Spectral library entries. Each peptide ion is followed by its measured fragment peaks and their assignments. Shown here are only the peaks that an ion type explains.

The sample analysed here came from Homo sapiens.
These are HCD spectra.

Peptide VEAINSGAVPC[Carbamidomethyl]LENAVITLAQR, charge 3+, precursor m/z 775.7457
175.118[108] [y1] 201.123[83] [a2] 216.097[39] [internal SGA] 229.118[226] [b2] 230.095[129] [internal PC[Carbamidomethyl]-CO] 258.090[321] [internal PC[Carbamidomethyl]] 285.155[44] [internal NAV] 300.155[407] [b3] 303.177[83] [y2] 330.140[128] [internal NSGA]
371.174[169] [internal PC[Carbamidomethyl]L] 374.214[238] [y3] 385.243[91] [a4] 413.238[74] [b4] 428.213[38] [internal EAIN] 487.298[202] [y4] 500.216[291] [internal PC[Carbamidomethyl]LE] 527.281[77] [b5] 588.345[621] [y5] 596.301[41] [b6-H2O]
614.259[195] [internal PC[Carbamidomethyl]LEN] 614.311[40] [b6] 685.296[343] [internal PC[Carbamidomethyl]LENA] 701.429[999] [y6] 724.361[42] [b8-H2O] 725.343[125] [b8-NH3] 734.385[90] [y13-NH3++] 742.371[211] [b8] 742.896[407] [y13++] 792.432[45] [y14++]
800.497[718] [y7] 813.446[42] [a9] 823.429[71] [b9-H2O] 824.414[140] [b9-NH3] 841.440[333] [b9] 871.534[251] [y8] 985.576[408] [y9] 1097.594[52] [y10-NH3] 1098.524[56] [b11] 1114.619[225] [y10]
1227.702[139] [y11] 1467.765[40] [y13-NH3] 1484.786[115] [y13]
Est. probability: 99%

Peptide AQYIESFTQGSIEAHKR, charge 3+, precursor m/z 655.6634
120.081[481] [F immonium] 136.076[857] [Y immonium] 175.119[215] [y1] 183.076[494] [b2-NH3] 200.102[999] [b2] 207.112[379] [internal SF-CO] 235.107[145] [internal SF] 243.133[84] [internal IE] 249.159[454] [internal YI-CO] 277.153[100] [internal YI]
303.209[100] [y2] 346.138[102] [b3-NH3] 363.166[197] [b3] 440.272[133] [y3] 511.307[189] [y4] 640.352[205] [y5] 680.846[438] [y12++] 736.366[403] [y13-H2O++] 745.366[628] [y13++] 801.916[429] [y14++]
802.412[592] [y14++ iso1] 883.451[782] [y15++] 897.492[733] [y8] 1126.584[416] [y10]
Est. probability: 99%

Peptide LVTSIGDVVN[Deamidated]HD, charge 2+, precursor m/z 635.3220
110.072[454] [H immonium] 143.118[128] [internal IG-CO] 161.093[86] [internal TS-CO] 171.077[146] [internal TS-H2O] 171.113[68] [internal IG] 173.128[214] [internal VT-CO] 183.113[88] [internal VT-H2O] 185.165[999] [a2] 189.087[94] [internal TS] 201.123[232] [internal VT]
213.160[573] [b2] 253.094[151] [y2-H2O] 271.104[352] [y2] 286.139[118] [internal IGD] 296.195[84] [b3-H2O] 314.204[113] [b3] 352.160[89] [internal VN[Deamidated]H] 368.120[355] [y3-H2O] 383.230[128] [b4-H2O] 386.130[628] [y3]
467.188[176] [y4-H2O] 485.199[276] [y4] 566.256[76] [y5-H2O] 584.266[115] [y5] 699.289[83] [y6] 738.302[153] [y7-H2O] 756.316[321] [y7] 869.401[89] [y8] 1057.480[99] [y10]
Est. probability: 99%

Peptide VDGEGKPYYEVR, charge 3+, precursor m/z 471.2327
136.076[13] [Y immonium] 175.118[68] [y1] 186.123[379] [internal GK] 187.071[18] [internal GE] 187.107[113] [a2] 215.102[116] [b2] 272.123[12] [b3] 274.187[148] [y2] 297.155[11] [internal EGK-H2O] 302.097[16] [internal DGE]
315.164[10] [internal EGK] 359.120[11] [internal DGEG] 403.227[39] [y3] 413.707[74] [y6++] 477.754[30] [y7++] 506.264[67] [y8++] 553.225[13] [internal PYYE] 561.782[14] [y9-H2O++] 566.295[59] [y4] 599.300[134] [y10++]
647.806[45] [y11-H2O++] 656.811[265] [y11++] 729.355[66] [y5] 826.407[999] [y6] 1011.521[47] [y8]
Est. probability: 99%

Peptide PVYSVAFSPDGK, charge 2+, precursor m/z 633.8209
120.081[415] [F immonium] 129.103[647] [y1-H2O] 130.087[372] [y1-NH3] 136.076[143] [Y immonium] 147.113[394] [y1] 169.134[999] [a2] 186.123[56] [y2-H2O] 197.129[515] [b2] 204.135[286] [y2] 213.087[62] [internal PD]
332.161[56] [internal FSP] 360.195[107] [b3] 398.206[109] [y4-H2O] 405.215[103] [internal SVAF] 416.215[487] [y4] 429.214[96] [b4-H2O] 447.229[59] [b4] 503.246[212] [y5] 650.316[112] [y6] 721.352[218] [y7]
820.422[92] [y8] 907.449[107] [y9] 1052.513[147] [y10-H2O] 1070.517[192] [y10]
Est. probability: 99%